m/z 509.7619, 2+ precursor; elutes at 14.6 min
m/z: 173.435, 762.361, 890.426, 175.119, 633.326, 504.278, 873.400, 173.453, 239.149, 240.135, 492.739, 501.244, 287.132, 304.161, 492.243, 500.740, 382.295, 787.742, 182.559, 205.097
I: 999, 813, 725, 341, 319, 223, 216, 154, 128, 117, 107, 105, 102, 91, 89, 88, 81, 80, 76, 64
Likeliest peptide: KQEESIER
Estimated probability: 0.99
Chemical formula: C41H71N13O17; Monoisotopic mass: 1017.5091 Da; Precursor mass error: +0.2 ppm; Matched intensity: 65%; Backbone bonds with an ion: 6 of 7; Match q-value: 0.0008; Protein match: ABC-type transport system, ATP-binding protein (CD630_01700, Q18CQ9); Precursor neutral mass: 1017.509 Da
Matched peaks:
175.119 → y1
239.149 → b2-18
240.135 → b2-17
287.132 → y2-17
304.161 → y2
501.244 → parent-17^2
504.278 → y4
633.326 → y5
762.361 → y6
873.400 → y7-17
890.426 → y7

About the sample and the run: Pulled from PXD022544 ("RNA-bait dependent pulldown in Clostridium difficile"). The sample was taken from Clostridioides difficile 630. RNA-binding proteins of Clostridium difficile strain 630 were captured from cell lysate with biotinylated bait RNAs on streptavidin beads and identified by mass spectrometry. Sample details: strain: 630; material: cell lysate; extract: RNA-bait pull-down eluate (streptavidin beads). The protein sample was treated with trypsin for digestion. Mass spectrometer: Orbitrap Fusion. Fragmentation method: HCD.